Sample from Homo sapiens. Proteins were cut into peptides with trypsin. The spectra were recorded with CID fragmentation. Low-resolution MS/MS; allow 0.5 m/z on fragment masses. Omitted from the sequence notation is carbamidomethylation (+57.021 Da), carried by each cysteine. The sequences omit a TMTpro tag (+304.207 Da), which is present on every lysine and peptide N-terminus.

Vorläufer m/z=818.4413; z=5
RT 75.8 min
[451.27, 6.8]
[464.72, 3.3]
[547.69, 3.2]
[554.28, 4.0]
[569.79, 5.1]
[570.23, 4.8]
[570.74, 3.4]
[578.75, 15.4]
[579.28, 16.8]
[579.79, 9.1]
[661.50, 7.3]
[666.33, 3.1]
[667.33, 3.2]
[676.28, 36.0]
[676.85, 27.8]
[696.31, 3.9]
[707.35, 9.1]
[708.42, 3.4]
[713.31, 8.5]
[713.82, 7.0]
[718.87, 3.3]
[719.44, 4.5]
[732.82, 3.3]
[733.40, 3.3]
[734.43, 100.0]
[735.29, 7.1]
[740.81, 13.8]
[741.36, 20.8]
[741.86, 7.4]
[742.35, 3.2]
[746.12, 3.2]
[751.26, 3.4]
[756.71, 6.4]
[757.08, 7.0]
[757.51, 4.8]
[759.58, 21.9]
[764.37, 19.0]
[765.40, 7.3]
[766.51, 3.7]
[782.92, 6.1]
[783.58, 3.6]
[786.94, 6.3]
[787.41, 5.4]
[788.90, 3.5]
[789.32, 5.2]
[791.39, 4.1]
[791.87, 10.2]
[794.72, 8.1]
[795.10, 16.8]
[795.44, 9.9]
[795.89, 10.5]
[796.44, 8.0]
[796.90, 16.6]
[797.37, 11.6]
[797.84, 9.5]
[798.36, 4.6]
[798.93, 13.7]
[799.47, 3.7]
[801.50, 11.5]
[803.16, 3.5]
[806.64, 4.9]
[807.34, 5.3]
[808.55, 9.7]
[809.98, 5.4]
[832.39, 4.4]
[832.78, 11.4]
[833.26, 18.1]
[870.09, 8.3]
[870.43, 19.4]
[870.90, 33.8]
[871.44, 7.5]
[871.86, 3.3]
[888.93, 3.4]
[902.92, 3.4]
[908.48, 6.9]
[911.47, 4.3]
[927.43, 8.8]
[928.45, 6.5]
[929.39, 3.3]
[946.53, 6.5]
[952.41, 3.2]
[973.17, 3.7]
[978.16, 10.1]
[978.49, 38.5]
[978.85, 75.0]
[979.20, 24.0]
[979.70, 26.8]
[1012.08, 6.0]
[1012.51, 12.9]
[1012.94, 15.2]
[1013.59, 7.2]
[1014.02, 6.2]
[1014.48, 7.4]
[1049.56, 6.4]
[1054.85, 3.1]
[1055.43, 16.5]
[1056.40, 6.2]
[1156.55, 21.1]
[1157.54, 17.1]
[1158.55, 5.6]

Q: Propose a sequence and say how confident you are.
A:
* DTGEGYQTPNIILDIQPGGNHVIEDSHKK - 0.99

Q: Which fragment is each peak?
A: 978.49 [y21^3], 676.28 [y6^2], 1156.55 [b8], 870.43 [y18^3], 764.37 [b5], 1157.54 [b8 iso1], 795.10 [y16^3], 1055.43 [b7], 832.78 [y17^3], 707.35 [b4], 927.43 [b6], 765.40 [b5 iso1], 451.27 [y1], 928.45 [b6 iso1], 1056.40 [b7 iso1], 708.42 [b4 iso1]

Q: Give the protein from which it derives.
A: Prolyl endopeptidase-like (PREPL, Q4J6C6), residues 670 to 698.